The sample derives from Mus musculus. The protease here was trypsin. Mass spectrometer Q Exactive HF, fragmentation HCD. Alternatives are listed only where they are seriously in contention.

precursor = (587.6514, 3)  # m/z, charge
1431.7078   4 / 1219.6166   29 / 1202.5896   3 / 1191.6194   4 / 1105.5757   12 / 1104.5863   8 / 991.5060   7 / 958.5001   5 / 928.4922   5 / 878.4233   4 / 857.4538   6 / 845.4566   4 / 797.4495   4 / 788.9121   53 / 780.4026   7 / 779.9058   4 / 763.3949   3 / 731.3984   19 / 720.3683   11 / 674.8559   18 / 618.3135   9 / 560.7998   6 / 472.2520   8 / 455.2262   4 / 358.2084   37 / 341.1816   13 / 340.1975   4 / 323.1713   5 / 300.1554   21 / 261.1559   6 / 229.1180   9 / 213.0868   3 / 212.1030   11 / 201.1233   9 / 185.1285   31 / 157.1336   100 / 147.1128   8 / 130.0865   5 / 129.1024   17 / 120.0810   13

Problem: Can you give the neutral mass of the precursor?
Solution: Mass (neutral) 1759.932 Da, computed as (m/z − 1.00728) × 3.

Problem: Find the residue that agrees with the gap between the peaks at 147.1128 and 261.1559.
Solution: Gap of 114.0431 observed, consistent with residue mass 114.0429 for asparagine (N).

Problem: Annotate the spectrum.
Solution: 147.1128 y1; 261.1559 y2; 358.2084 y3; 472.2520 y4; 720.3683 y6; 560.7998 y9++; 618.3135 y10++; 674.8559 y11++; 731.3984 y12++; 788.9121 y13++; 845.4566 y14++; 185.1285 b2; 300.1554 b3; 797.4495 b7; 928.4922 b8; 129.1024 y1-H2O; 130.0865 y1-NH3; 340.1975 y3-H2O; 341.1816 y3-NH3; 455.2262 y4-NH3; 779.9058 y13-H2O++; 780.4026 y13-NH3++; 157.1336 a2; 201.1233 LD-CO internal; 212.1030 NP internal; 229.1180 LD internal; 120.0810 F immonium

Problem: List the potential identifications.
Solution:
1. ALDLLDRMLTFNPNK	99%

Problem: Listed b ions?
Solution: b2, b3, b7 and b8.

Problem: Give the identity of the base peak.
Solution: m/z 157.1336 represents a2, namely the first 2 residues (AL), charge 1+, minus CO.

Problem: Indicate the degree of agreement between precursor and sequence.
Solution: The deviation from the calculated m/z of 587.6503 is +1.9 ppm.